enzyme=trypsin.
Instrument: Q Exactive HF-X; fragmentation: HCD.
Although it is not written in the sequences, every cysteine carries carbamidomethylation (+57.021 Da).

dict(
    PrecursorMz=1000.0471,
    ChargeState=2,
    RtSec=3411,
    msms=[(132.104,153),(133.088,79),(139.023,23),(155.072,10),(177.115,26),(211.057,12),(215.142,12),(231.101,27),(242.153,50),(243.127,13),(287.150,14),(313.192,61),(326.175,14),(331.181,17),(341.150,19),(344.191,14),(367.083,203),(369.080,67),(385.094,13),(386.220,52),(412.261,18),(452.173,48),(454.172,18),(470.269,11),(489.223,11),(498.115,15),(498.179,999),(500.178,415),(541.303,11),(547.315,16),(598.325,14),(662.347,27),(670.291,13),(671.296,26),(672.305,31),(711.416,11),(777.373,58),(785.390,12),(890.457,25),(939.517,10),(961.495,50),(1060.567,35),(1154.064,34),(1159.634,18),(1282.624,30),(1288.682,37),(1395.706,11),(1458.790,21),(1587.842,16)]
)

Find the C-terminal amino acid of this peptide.
K (lysine).

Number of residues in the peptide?
Its length is 19 residues.

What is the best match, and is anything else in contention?
IQAVEGIEVVAIN[Deamidated]DLTDAK - 99%

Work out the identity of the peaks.
242.15 b2
313.19 b3
412.26 b4
541.30 b5
547.32 y5
598.33 b6
662.35 y6
711.42 b7
777.37 y7
890.46 y8
961.50 y9
1060.57 y10
1159.63 y11
1288.68 y12
1458.79 y14
1587.84 y15

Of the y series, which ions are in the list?
y5, y6, y7, y8, y9, y10, y11, y12, y14 and y15.